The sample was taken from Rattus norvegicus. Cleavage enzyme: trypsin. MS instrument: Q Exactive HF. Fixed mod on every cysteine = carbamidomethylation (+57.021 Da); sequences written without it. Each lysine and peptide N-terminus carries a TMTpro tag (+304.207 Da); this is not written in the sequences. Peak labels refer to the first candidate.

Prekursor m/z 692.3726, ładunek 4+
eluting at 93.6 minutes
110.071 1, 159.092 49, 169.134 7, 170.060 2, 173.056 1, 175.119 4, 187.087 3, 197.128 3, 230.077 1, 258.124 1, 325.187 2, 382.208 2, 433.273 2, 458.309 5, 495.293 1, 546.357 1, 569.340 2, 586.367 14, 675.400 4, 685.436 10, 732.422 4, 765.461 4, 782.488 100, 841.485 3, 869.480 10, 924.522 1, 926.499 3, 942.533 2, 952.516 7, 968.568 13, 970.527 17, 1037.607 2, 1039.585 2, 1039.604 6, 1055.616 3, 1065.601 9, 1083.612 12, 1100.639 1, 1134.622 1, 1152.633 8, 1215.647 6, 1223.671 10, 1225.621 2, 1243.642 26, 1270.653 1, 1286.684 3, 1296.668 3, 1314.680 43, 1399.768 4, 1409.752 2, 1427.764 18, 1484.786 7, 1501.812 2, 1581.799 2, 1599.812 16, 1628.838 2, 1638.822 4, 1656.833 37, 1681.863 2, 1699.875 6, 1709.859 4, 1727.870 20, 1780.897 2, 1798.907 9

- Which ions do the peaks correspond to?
  175.119 y1; 458.309 y4; 586.367 y5; 685.436 y6; 782.488 y7; 968.568 y8; 1039.604 y9; 433.273 b1; 546.357 b2; 675.400 b3; 732.422 b4; 869.480 b5; 970.527 b6; 1083.612 b7; 1243.642 b8; 1314.680 b9; 1427.764 b10; 1484.786 b11; 1599.812 b12; 1656.833 b13; 1727.870 b14; 1798.907 b15; 569.340 y5-NH3; 765.461 y7-NH3; 952.516 b6-H2O; 1065.601 b7-H2O; 1225.621 b8-H2O; 1409.752 b10-H2O; 1581.799 b12-H2O; 1638.822 b13-H2O; 1709.859 b14-H2O; 1780.897 b15-H2O; 841.485 a5; 942.533 a6; 1055.616 a7; 1215.647 a8; 1286.684 a9; 1399.768 a10; 1628.838 a13; 1699.875 a14; 169.134 int. PV-CO; 173.056 int. GD; 197.128 int. PV; 230.077 int. GDG; 258.124 int. AW; 325.187 int. PVQ; 382.208 int. PVQG; 495.293 int. PVQGL; 110.071 imm(H); 159.092 imm(W)

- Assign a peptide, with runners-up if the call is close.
  - QIEGHTICALGDGAAWPVQGLIR	0.99

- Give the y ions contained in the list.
  y1, y4, y5, y6, y7, y8 and y9.

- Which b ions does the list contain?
  b1, b2, b3, b4, b5, b6, b7, b8, b9, b10, b11, b12, b13, b14 and b15.